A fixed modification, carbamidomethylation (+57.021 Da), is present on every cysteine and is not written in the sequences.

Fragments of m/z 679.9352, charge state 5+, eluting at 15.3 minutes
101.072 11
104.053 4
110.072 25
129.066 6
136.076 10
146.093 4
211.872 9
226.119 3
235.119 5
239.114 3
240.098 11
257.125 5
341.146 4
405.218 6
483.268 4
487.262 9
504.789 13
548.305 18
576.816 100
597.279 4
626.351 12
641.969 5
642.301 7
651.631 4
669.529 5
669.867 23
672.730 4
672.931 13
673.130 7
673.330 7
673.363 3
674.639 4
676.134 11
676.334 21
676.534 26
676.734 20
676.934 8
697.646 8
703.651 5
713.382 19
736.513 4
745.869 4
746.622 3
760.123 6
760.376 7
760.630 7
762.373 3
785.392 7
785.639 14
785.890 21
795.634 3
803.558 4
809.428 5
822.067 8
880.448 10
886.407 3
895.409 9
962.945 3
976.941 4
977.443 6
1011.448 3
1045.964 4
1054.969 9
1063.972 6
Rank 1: (ac)-NGMKLSMKGSHGHTQGGGYSSVGSGGVRPPVGNR, fairly confident
PTMs: acetylation on the N-terminus
Elemental formula: C140H227N49O46S2
Calculated monoisotopic mass: 3394.6371 Da
Share of listed intensity explained: 59%
Bond coverage: 9 of 33
Protein: Terminal nucleotidyltransferase 4A (TENT4A, Q5XG87)
Protein positions: 731-764
Protein's organism: Homo sapiens
Observed mass: 3394.640 Da
Order taken from the database: N1-S6, M7-K8, G9-Q15, G16-Y19, G25-R34
Labelled peaks:
- 504.79: y10++
- 548.31: y11++
- 576.82: y12++
- 626.35: y13++
- 669.87: y14++
- 713.38: y15++
- 880.45: y19++
- 822.07: y26+++
- 673.33: b6
- 895.41: b18-H2O++
- 976.94: b19-H2O++
- 977.44: b19-NH3++
- 1063.97: b21-H2O++
- 129.07: a1
- 676.33: p-H2O^5
- 676.53: p-NH3^5
- 239.11: internal HT
- 101.07: immonium Q
- 104.05: immonium M
- 110.07: immonium H
- 136.08: immonium Y
- 676.73: p-NH3^5 isotope
- 676.93: p-NH3^5 2nd isotope

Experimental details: The material is from Homo sapiens. Sample details: strain: U2OS; material: cells; method: Q Exactive HF; fraction: F6. Fragmentation was carried out by HCD.